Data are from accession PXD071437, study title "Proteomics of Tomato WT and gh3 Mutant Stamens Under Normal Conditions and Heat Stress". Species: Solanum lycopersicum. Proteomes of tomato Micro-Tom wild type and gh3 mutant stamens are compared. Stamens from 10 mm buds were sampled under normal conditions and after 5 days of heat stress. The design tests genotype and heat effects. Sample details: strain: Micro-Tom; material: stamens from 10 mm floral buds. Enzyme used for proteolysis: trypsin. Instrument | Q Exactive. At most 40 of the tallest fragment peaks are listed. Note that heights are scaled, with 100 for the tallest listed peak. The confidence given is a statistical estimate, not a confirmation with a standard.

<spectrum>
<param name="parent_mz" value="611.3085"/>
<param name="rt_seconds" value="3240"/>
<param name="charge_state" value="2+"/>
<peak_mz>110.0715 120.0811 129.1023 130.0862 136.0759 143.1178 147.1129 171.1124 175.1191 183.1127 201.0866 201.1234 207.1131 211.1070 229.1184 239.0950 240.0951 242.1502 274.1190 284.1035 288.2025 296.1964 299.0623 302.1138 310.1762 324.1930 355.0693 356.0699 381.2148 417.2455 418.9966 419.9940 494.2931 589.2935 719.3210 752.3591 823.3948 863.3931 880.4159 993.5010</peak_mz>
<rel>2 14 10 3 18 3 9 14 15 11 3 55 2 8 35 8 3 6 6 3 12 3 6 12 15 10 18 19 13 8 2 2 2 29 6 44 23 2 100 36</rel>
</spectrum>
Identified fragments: 175.12 (y1 +R), 288.20 (y2 +L), 417.25 (y3 +E), 589.29 (y5 +GD), 752.36 (y6 +Y), 823.39 (y7 +A), 880.42 (y8 +G), 993.50 (y9 +I), 229.12 (b2 +EV), 863.39 (y8-NH3), 211.11 (b2-H2O), 324.19 (b3-H2O), 381.21 (b4-H2O), 201.12 (a2), 143.12 (internal IG-CO), 171.11 (internal IG), 242.15 (internal IGA), 136.08 (imm(Y))
Proposed peptide: EVIGAYGDELR, near certain
Molecular formula: C53H84N14O19; Explained intensity: 73%; Bond coverage: 8 of 10; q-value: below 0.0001